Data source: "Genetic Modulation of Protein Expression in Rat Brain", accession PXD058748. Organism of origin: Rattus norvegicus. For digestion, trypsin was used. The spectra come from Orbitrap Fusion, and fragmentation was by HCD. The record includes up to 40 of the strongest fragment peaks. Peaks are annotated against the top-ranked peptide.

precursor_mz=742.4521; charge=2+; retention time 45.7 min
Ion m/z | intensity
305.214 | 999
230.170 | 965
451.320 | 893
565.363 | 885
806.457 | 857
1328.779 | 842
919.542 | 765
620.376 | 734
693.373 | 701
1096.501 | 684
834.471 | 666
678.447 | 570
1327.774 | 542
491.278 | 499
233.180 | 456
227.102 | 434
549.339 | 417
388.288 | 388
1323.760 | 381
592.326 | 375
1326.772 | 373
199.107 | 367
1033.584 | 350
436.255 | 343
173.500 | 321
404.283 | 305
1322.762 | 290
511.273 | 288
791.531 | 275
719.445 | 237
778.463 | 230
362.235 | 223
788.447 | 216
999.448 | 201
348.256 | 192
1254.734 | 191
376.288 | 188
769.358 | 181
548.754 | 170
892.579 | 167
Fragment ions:
y1 +K(tmtpro)	451.320
y2 +N	565.363
y3 +L	678.447
y4 +L	791.531
y5 +T	892.579
b1 +(tmtpro)-G	362.235
b2 +E	491.278
b3 +T	592.326
b4 +T	693.373
b5 +L	806.457
b6 +L	919.542
b7 +N	1033.584
b5-H2O	788.447
a5	778.463
tag ion	305.214
Peptide call: (tmtpro)-GETTLLNK(tmtpro)
Probability: 99%
Modified residues: a TMTpro tag on the N-terminus and a TMTpro tag on K8; Elemental formula: C53[13C]14H116N12[15N]4O20; Precursor mass error: -0.4 ppm; Bond coverage: 7 of 7; Protein match: Vascular cell adhesion protein 1 (Vcam1, P29534); Precursor neutral mass: 1482.890 Da; Order not shown by the fragments: none
Probable co-eluting peptide: (tmtpro)-MLAVDPEAPTEEEHAQR/3 at m/z 743.04, with y4 511.273, b2 549.339, b3 620.376, b4 719.445, y6 769.358, b5 834.471, y8 999.448, y9 1096.501